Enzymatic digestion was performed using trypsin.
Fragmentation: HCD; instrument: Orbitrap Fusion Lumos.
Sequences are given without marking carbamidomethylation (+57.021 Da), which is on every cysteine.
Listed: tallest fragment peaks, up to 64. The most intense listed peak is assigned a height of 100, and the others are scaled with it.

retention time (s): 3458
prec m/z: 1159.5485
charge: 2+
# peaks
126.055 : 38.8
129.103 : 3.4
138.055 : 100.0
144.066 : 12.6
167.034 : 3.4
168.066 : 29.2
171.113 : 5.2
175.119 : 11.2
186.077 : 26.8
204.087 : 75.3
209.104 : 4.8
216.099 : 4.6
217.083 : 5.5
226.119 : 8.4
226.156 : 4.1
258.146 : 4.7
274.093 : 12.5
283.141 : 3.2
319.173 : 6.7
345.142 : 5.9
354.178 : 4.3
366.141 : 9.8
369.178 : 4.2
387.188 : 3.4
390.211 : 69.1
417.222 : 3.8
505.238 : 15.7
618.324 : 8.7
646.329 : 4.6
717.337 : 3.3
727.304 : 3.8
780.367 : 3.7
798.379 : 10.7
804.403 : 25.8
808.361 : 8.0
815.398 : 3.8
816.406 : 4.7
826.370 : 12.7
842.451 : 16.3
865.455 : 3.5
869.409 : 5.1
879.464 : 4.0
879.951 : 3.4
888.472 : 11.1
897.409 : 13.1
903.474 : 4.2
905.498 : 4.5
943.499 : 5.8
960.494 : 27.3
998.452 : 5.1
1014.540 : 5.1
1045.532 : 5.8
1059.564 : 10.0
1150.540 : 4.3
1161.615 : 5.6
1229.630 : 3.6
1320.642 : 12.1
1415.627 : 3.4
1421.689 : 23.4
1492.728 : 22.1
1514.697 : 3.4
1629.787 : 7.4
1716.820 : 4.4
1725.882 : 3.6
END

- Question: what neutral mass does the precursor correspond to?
  Mass (neutral) 2317.082 Da, computed as (m/z − 1.00728) × 2.

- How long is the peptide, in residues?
  The peptide has 22 residues.

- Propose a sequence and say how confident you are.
    VASEQSSHATCTVGVWIDAGSR	99%

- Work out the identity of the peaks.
  b2 at 171.113, y1 at 175.119, internal HA at 209.104, internal QS at 216.099, internal SE at 217.083, b3 at 258.146, y3 at 319.173, internal SEQ at 345.142, b4-H2O at 369.178, b4 at 387.188, y4 at 390.211, y5 at 505.238, y6 at 618.324, a8 at 798.379, y7 at 804.403, b8-H2O at 808.361, y15++ at 815.398, b8 at 826.370, a9 at 869.409, b9 at 897.409, y8 at 903.474, y9 at 960.494, b10 at 998.452, y10 at 1059.564, parent-H2O++ at 1150.540, y12 at 1320.642, b14 at 1415.627, y13 at 1421.689, y14 at 1492.728, b15 at 1514.697, y15 at 1629.787, y16 at 1716.820

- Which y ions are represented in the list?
  y1, y3, y4, y5, y6, y7, y8, y9, y10, y12, y13, y14, y15 and y16.